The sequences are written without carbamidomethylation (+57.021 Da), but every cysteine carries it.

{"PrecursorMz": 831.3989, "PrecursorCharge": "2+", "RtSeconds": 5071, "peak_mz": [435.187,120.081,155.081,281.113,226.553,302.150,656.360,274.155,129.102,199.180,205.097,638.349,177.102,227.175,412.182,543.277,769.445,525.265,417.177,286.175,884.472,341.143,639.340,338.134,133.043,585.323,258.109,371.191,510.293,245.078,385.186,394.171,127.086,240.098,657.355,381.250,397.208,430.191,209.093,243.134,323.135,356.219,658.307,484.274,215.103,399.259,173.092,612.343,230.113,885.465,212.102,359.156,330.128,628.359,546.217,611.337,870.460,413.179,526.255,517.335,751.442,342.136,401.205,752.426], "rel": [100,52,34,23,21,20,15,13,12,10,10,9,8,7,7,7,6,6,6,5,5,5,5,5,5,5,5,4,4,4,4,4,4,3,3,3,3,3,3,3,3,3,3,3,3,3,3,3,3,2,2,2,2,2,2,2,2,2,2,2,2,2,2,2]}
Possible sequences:
  LIEQTAIDVDEPGFD 0.99
Chemical formula: C73H112N16O28
Calculated monoisotopic mass: 1660.7832 Da
Precursor mass error: +0.0 ppm
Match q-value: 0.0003
Protein match: Peptidase S8 (CBS1_04240, A0ABX5QRB4)
Residues: 431-445
Protein's organism: Fervidobacterium changbaicum
Measured neutral mass: 1660.783 Da
Specificity: one end was not made by the enzyme
Assigned peaks:
ion	m/z
imm F	120.081
internal PG-CO	127.086
internal PG	155.081
internal TA	173.092
internal GF-CO	177.102
a2	199.180
internal GF	205.097
internal QT-H2O	212.102
internal DV	215.103
b2	227.175
internal QT	230.113
internal EQ-H2O	240.098
internal IE	243.134
internal DE	245.078
internal EQ	258.109
y2	281.113
internal TAI	286.175
internal PGF	302.150
internal DVD	330.128
y3	338.134
internal EQT-H2O	341.143
b3	356.219
internal EQT	359.156
internal IEQ	371.191
internal TAID	401.205
y4-H2O	417.177
internal EQTA	430.191
y4	435.187
b4	484.274
y5-H2O	546.217
b5	585.323
b6-H2O	638.349
b6-NH3	639.340
b6	656.360
b7-NH3	752.426
b7	769.445
b8	884.472

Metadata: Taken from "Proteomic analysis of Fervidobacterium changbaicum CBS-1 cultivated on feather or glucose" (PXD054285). Species of origin: Fervidobacterium changbaicum. Sample conditions: strain: CBS-1; genome: CP026721. Protease: trypsin. What were the spectra measured on? Orbitrap Exploris 480.